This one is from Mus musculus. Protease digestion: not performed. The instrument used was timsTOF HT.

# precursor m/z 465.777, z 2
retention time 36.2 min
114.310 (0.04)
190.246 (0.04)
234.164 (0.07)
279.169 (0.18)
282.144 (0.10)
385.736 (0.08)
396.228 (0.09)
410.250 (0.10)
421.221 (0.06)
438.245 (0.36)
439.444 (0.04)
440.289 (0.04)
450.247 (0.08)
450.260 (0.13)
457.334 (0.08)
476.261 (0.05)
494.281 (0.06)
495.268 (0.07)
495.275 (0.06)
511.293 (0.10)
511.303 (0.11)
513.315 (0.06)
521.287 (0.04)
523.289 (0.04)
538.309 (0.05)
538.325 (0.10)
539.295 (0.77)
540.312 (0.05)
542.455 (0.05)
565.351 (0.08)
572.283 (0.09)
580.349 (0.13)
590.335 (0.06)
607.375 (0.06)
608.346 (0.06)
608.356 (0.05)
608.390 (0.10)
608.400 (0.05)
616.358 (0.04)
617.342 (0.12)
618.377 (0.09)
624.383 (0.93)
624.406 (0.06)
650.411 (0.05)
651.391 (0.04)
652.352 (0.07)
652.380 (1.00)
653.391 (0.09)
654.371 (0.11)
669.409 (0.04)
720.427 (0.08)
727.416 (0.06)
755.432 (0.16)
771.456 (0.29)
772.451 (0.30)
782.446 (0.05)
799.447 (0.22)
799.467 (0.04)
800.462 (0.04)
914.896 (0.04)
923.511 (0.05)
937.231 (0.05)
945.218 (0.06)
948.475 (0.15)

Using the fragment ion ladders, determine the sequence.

The 2+ precursor ion, m/z 465.777, has neutral mass 929.539 Da.

Series: b; read from: N-terminus; start: a proton (1.007):
b ion 282.144: +281.137 = a stretch that the mass alone does not identify
b ion 438.245: +156.101 = R
b ion 539.295: +101.050 = T
b ion 652.380: +113.085 = L/I
b ion 799.447: +147.067 = F
End of the b ladder to MH+ - H2O: 113.09 = L/I

Together the steps give [281.137]RTLFL, with each open stretch written as its mass. Leu and Ile weigh the same, so both are written L.

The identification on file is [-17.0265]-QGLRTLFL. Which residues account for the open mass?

Gap 281.137 -> [-17.0265]-QGL (281.138)
Whole peptide: calculated 929.533 Da, measured 929.539.

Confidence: 0.98
Peak labels:
y2 279.169
b3 282.144
a4 410.250
b4-NH3 421.221
b4 438.245
b5-H2O 521.287
b5 539.295
a6 624.383
b6 652.380
a7 771.456
b7 799.447